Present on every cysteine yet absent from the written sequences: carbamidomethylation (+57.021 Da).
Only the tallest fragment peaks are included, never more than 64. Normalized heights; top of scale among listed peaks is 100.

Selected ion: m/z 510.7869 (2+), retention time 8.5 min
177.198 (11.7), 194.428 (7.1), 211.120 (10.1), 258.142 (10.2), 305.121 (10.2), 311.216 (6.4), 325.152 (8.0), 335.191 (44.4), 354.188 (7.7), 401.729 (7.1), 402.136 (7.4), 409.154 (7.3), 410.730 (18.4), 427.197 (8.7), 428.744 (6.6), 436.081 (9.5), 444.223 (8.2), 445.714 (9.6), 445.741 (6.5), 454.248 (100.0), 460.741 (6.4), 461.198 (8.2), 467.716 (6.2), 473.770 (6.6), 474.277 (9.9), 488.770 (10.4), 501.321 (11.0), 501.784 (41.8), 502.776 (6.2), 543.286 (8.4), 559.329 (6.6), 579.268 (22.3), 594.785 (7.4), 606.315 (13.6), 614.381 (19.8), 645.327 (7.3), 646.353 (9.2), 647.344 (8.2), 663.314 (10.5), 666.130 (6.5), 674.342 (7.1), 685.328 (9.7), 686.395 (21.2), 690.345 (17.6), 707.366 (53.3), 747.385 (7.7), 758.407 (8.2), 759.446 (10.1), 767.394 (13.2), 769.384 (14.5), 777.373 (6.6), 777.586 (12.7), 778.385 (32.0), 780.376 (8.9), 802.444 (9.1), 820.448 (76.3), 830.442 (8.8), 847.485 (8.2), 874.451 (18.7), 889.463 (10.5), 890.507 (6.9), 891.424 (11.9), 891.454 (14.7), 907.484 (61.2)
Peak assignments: 454.248: y8^2+ | 820.448: y7 | 907.484: y8 | 707.366: y6 | 335.191: y3 | 501.784: precursor-H2O^2+ | 686.395: b6 | 874.451: b8 | 410.730: y7^2+ | 690.345: y6-NH3 | 606.315: y5 | 889.463: y8-H2O | 802.444: y7-H2O | 354.188: y6^2+ | 401.729: y7-H2O^2+ | 445.741: y8-NH3^2+
Candidate: LSITRDTSK
Reliability: about even
Other possibilities: ISITRDTSK (about even)
Neutral mass: 1019.559 Da

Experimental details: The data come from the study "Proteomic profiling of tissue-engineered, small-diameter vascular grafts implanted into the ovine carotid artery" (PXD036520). The sample comes from Ovis aries. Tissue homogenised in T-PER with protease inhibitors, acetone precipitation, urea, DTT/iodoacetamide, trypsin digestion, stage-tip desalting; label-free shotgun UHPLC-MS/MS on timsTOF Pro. Proteolysis was carried out with trypsin. Run on timsTOF Pro.